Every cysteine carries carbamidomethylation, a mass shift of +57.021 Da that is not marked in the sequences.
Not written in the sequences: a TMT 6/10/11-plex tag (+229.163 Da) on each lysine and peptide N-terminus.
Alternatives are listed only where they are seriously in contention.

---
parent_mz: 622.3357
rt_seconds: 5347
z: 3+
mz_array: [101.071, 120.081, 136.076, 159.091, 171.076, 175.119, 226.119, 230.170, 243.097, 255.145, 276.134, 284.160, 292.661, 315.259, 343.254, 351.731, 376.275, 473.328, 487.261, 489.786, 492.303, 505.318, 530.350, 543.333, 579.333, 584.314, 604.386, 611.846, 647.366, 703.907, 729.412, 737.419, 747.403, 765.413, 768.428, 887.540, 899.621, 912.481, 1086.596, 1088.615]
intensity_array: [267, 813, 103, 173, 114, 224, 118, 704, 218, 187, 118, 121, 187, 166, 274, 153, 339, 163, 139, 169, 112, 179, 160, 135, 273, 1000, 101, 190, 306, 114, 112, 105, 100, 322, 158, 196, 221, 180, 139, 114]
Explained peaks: 175.119 is y1, 487.261 is y5, 584.314 is y6, 292.661 is y6 2+, 492.303 is b2, 579.333 is b3, 765.413 is b4, 912.481 is b5, 255.145 is y2-NH3, 747.403 is b4-H2O, 737.419 is a4, 276.134 is internal FQ, 101.071 is Imm-Q, 120.081 is Imm-F, 136.076 is Imm-Y, 159.091 is Imm-W, 230.170 is whole tag
Leading candidate: YVSWFQQIPGSAPR (very strong, 99%)
Modified residues: only the fixed ones
Cleavages seen: 7 of 13
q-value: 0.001
Precursor neutral mass: 1863.985 Da
Termini: one end was not made by the enzyme
Order not fixed by the main ion series: Y1-V2, Q6-I8, G10-P13

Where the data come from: Organism: Bos taurus. Sample conditions: material: serum; time: 12-24 h after calving; mixed groups: retained placenta and physiologic puerperium samples plus pooled internal standard. Protein cleavage by trypsin. The instrument was Q Exactive.